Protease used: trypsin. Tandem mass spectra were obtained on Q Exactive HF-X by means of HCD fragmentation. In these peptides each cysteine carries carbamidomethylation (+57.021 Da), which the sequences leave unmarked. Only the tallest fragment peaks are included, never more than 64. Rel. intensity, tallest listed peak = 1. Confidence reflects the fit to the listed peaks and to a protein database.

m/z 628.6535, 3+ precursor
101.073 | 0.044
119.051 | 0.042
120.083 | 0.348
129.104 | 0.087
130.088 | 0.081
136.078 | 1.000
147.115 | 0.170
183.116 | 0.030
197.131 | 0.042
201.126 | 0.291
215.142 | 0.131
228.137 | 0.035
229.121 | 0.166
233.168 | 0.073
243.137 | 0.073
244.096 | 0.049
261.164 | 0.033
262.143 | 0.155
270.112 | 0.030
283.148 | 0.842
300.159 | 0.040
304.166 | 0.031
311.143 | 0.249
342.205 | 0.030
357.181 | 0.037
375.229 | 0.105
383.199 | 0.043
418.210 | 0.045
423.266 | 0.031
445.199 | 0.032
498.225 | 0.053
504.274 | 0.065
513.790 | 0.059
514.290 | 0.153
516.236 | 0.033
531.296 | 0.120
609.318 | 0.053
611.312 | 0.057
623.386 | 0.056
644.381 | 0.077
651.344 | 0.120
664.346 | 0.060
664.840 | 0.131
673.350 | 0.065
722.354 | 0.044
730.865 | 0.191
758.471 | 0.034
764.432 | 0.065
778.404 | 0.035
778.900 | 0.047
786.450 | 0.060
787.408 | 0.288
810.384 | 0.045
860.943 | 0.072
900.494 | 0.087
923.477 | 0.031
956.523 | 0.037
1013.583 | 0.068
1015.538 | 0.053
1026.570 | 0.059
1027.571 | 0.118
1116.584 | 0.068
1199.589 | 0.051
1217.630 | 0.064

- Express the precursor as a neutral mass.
  1882.939 Da, where the mass equals 3 times (m/z − 1.00728).

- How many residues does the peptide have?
  15 residues long.

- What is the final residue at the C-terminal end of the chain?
  K, that is, lysine.

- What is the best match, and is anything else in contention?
  YFLDQTTNHIFELDK
Confidence: 99%

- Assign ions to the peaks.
  101.073 → Q immonium
120.083 → F immonium
129.104 → y1-H2O
130.088 → y1-NH3
136.078 → Y immonium
147.115 → y1
201.126 → internal LD-CO
215.142 → internal EL-CO
229.121 → internal LD
233.168 → internal FL-CO
243.137 → internal EL
244.096 → internal DQ
261.164 → internal FL
262.143 → y2
283.148 → a2
311.143 → b2
357.181 → internal LDQ
375.229 → y3
504.274 → y4
609.318 → y10^2
651.344 → y5
664.346 → y11-H2O^2
664.840 → y11-NH3^2
673.350 → y11^2
722.354 → y12-NH3^2
730.865 → y12^2
764.432 → y6
778.404 → y13-H2O^2
778.900 → y13-NH3^2
787.408 → y13^2
860.943 → y14^2
1015.538 → y8
1116.584 → y9
1217.630 → y10